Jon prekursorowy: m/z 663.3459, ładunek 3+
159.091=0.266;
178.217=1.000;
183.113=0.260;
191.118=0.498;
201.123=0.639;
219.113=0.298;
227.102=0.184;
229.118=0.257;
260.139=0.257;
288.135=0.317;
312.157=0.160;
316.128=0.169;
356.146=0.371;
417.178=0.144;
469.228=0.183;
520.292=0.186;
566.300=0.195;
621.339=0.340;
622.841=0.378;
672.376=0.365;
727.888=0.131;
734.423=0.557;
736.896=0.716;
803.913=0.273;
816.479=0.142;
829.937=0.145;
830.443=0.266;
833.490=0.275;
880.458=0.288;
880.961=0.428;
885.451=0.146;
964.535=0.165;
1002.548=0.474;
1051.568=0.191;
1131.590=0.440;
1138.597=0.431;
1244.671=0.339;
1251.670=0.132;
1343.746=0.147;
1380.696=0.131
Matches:
* EVTWEVLEGEVEKEALK - 99%
Modifications: none | Formula: C89H142N20O31 | Error: +0.4 ppm | Bonds covered: 8 of 16 | Measured neutral mass: 1987.016 Da | Residues whose order the peaks leave open: E1-V2, G9-E10, V11-K17
Annotation: 816.479 -> y7+ | 1002.548 -> y9+ | 1131.590 -> y10+ | 566.300 -> y10++ | 1244.671 -> y11+ | 622.841 -> y11++ | 1343.746 -> y12+ | 672.376 -> y12++ | 736.896 -> y13++ | 829.937 -> y14++ | 880.458 -> y15++ | 229.118 -> b2+ | 727.888 -> y13-H2O++ | 312.157 -> b3-H2O+ | 201.123 -> a2+ | 260.139 -> internal TW-CO | 288.135 -> internal TW | 316.128 -> internal WE | 417.178 -> internal TWE | 159.091 -> imm(W) | 830.443 -> y14++ iso1 | 880.961 -> y15++ iso1

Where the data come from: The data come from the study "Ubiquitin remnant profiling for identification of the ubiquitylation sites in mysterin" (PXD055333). organism=Homo sapiens. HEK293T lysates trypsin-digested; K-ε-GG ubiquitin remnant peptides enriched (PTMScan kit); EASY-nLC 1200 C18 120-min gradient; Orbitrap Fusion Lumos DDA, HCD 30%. The sample: strain: HEK293T; material: cells; genotype: mysterin RING finger and ATPase mutant (H4014N/K2426A/K2775A) overexpression; extract: K-ε-GG ubiquitin remnant peptide enrichment. The proteins were cleaved with trypsin. Measured on Orbitrap Fusion Lumos (HCD).